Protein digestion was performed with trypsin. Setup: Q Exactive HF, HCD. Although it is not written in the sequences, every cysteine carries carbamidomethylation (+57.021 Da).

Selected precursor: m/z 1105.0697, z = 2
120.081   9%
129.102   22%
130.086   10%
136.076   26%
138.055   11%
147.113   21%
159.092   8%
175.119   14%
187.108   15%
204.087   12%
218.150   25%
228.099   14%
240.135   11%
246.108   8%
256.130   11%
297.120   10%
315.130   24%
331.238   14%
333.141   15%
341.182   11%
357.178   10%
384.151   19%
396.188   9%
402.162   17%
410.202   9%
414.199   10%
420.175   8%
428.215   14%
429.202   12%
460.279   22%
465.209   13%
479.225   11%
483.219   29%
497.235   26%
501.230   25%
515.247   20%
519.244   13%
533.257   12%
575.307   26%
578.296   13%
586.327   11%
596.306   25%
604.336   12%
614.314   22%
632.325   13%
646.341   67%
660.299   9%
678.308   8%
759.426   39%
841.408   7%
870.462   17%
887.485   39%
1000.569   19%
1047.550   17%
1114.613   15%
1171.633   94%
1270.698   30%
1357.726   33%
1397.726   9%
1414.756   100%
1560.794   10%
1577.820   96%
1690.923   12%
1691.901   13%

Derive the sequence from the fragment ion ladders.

The precursor's neutral mass is 2208.125 Da, given m/z 1105.0697 and charge 2+.

The y series is read from the C-terminus and starts from water plus a proton (19.018):
y1 147.113: +128.095 = K
y2 218.150: +71.037 = A
y3 331.238: +113.088 = L/I
y4 460.279: +129.041 = E
y5 575.307: +115.028 = D
y6 646.341: +71.034 = A
y7 759.426: +113.085 = L/I
y8 887.485: +128.059 = Q
y9 1000.569: +113.084 = L/I
y10 1114.613: +114.044 = N
y11 1171.633: +57.020 = G
y12 1270.698: +99.065 = V
y13 1357.726: +87.028 = S
y14 1414.756: +57.030 = G
y15 1577.820: +163.064 = Y
Final y -> MH+: 631.31 = unidentified residues

b ladder, read from the N-terminal end, beginning with a proton (1.007):
b2 187.108: +186.101 = a gap consistent with S + V
b? 519.244: +332.136 = unidentified residues
b? 632.325: +113.081 = L/I

Together the steps give <gap 186.101><gap 332.136>LYGSVGNLQLADELAK, with each open stretch written as its mass. Mass does not tell L from I, so L stands for either.

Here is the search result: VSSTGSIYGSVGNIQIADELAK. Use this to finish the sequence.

The gap of 186.101 is VS, calculated 186.100.
The gap of 332.136 is STGS, calculated 332.133.
The whole peptide comes to 2208.127 Da, against 2208.125 measured.

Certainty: near certain
Labelled peaks:
y1-H2O 129.102
y1-NH3 130.086
immonium Y 136.076
y1 147.113
b2 187.108
y2 218.150
internal STG-H2O 228.099
internal STG 246.108
b3-H2O 256.130
y3 331.238
internal SSTG 333.141
b4-H2O 357.178
b5-H2O 414.199
internal QIAD 428.215
internal IADE 429.202
y4 460.279
b6-H2O 501.230
b6 519.244
y5 575.307
y11^2+ 586.327
b7-H2O 614.314
b7 632.325
y6 646.341
y7 759.426
y8-NH3 870.462
y8 887.485
y9 1000.569
y10 1114.613
y11 1171.633
y12 1270.698
y13 1357.726
y14-NH3 1397.726
y14 1414.756
y15-NH3 1560.794
y15 1577.820